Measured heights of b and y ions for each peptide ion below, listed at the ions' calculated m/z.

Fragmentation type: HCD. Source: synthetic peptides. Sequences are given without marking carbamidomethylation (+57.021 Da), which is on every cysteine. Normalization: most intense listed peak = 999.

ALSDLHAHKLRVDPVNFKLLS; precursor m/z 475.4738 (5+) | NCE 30
957.521 (66) b17²⁺
917.545 (118) y8
883.987 (118) b16²⁺
826.965 (118) b15²⁺
820.493 (105) y7
777.431 (184) b14²⁺
730.411 (53) y19³⁺
728.905 (342) b13²⁺
721.424 (644) y6
719.076 (39) b19³⁺
708.367 (39) b7
701.401 (26) y18³⁺
671.391 (66) b12²⁺
625.363 (26) y16³⁺
621.857 (26) b11²⁺
607.381 (315) y5
589.660 (26) b16³⁺
579.677 (13) y15³⁺
551.646 (39) b15³⁺
543.806 (26) b10²⁺
518.623 (315) b14³⁺
487.264 (66) b9²⁺
486.272 (421) b13³⁺
460.313 (421) y4
459.276 (79) y8²⁺
387.187 (66) b4
361.216 (13) y6²⁺
332.218 (26) y3
304.194 (79) y5²⁺
272.160 (53) b3
219.134 (131) y2
185.128 (986) b2
110.071 (171) imm. H
106.050 (999) y1

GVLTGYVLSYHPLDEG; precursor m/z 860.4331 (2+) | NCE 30
1450.685 (380) y13
1349.637 (629) y12
1292.616 (380) y11
1129.552 (759) y10
1030.484 (999) y9
917.400 (979) y8
830.368 (260) y7
690.382 (180) b7
667.305 (440) y6
530.246 (999) y5
371.229 (500) b4
270.181 (689) b3
157.097 (400) b2

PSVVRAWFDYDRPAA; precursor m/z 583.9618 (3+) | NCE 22
1058.542 (20) b9
954.432 (60) y8
943.515 (20) b8
830.915 (20) b14²⁺
826.913 (999) y14²⁺
807.363 (170) y7
796.446 (60) b7
783.397 (659) y13²⁺
746.870 (40) b12²⁺
733.862 (300) y12²⁺
692.336 (180) y6
684.328 (70) y11²⁺
668.820 (50) b11²⁺
611.306 (50) b10²⁺
610.367 (20) b6
570.759 (10) y9²⁺
539.330 (30) b5
529.775 (370) b9²⁺
529.273 (120) y5
477.719 (60) y8²⁺
472.261 (190) b8²⁺
414.246 (60) y4
404.185 (40) y7²⁺
398.727 (180) b7²⁺
383.229 (20) b4
346.672 (50) y6²⁺
305.687 (20) b6²⁺
284.160 (80) b3
270.169 (20) b5²⁺
258.145 (30) y3
185.092 (290) b2

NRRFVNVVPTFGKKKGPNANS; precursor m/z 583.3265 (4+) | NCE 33
822.478 (107) b14²⁺
815.437 (143) y8
758.431 (250) b13²⁺
742.419 (214) b20³⁺
722.899 (71) y14²⁺
704.404 (892) b19³⁺
694.383 (428) b12²⁺
687.342 (178) y7
680.725 (285) b18³⁺
673.365 (250) y13²⁺
665.873 (285) b11²⁺
610.360 (107) b16³⁺
592.338 (999) b10²⁺
591.353 (143) b15³⁺
574.315 (107) y11²⁺
553.306 (250) y16³⁺
548.655 (178) b14³⁺
541.815 (285) b9²⁺
493.288 (999) b8²⁺
444.251 (143) b11³⁺
443.754 (392) b7²⁺
394.220 (71) b6²⁺
220.093 (143) y2
106.050 (214) y1

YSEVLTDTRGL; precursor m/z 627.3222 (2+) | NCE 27
1090.574 (140) y10
1065.521 (10) b9
1003.542 (220) y9
874.499 (380) y8
775.431 (999) y7
693.345 (20) b6
662.347 (819) y6
592.298 (70) b5
561.299 (220) y5
533.264 (20) b9²⁺
502.275 (30) y9²⁺
479.214 (240) b4
446.272 (220) y4
388.219 (20) y7²⁺
380.145 (360) b3
345.224 (20) y3
251.103 (200) b2
189.123 (10) y2